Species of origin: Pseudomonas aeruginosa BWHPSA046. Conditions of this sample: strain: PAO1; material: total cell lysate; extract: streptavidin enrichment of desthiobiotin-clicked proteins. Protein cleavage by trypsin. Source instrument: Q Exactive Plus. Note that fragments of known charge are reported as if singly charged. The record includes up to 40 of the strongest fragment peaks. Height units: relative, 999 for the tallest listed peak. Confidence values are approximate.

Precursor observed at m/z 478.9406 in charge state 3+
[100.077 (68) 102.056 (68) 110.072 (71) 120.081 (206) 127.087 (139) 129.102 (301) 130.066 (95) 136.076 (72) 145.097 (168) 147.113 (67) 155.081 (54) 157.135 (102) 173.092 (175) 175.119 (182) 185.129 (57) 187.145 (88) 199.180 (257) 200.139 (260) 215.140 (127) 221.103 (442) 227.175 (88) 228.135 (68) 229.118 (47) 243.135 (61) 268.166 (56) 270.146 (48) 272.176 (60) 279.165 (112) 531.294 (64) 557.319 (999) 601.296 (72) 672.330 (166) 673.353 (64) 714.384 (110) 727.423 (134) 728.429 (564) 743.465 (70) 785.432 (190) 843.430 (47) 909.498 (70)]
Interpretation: LLALDGPTGTLAHR - tentative, 60%
Precursor neutral mass: 1433.800 Da
Labelled peaks:
m/z 110.072: imm. H
m/z 175.119: y1
m/z 199.180: a2
m/z 227.175: b2
m/z 909.498: y9